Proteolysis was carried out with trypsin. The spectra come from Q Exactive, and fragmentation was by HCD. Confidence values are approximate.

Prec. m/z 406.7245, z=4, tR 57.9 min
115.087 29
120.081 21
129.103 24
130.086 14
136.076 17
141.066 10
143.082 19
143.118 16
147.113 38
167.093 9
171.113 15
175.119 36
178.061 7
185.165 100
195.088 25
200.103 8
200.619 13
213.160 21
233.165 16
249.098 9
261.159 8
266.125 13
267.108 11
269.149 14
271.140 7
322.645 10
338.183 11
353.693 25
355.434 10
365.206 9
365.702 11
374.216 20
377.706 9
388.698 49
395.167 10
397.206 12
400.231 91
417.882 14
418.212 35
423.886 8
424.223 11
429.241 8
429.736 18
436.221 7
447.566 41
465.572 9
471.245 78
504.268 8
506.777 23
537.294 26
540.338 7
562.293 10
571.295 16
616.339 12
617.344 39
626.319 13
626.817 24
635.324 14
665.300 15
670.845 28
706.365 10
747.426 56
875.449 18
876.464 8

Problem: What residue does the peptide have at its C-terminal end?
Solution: Arginine, symbol R.

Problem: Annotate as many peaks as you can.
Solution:
mz,ion
175.119,y1
400.231,y3
200.619,y3²⁺
537.294,y4
269.149,y4²⁺
747.426,y6
374.216,y6²⁺
506.777,y8²⁺
338.183,y8³⁺
571.295,y9²⁺
635.324,y10²⁺
423.886,y10³⁺
670.845,y11²⁺
447.566,y11³⁺
706.365,y12²⁺
471.245,y12³⁺
504.268,y13³⁺
213.160,b2
365.702,y6-NH3²⁺
429.736,y7-NH3²⁺
562.293,y9-H2O²⁺
626.319,y10-H2O²⁺
626.817,y10-NH3²⁺
185.165,a2
115.087,int AA-CO
143.082,int AA
143.118,int VA-CO
171.113,int VA
200.103,int AQ
249.098,int EH-H2O
266.125,int HQ
267.108,int EH
271.140,int AAQ
395.167,int QEH
424.223,y10³⁺+i

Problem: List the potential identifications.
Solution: LVAAQEHQPLHPQR (0.99)

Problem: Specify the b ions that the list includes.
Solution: b2.

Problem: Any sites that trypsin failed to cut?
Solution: No.

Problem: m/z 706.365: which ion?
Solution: It is y12²⁺ at m/z 706.365: the last 12 residues (AAQEHQPLHPQR), charge 2+.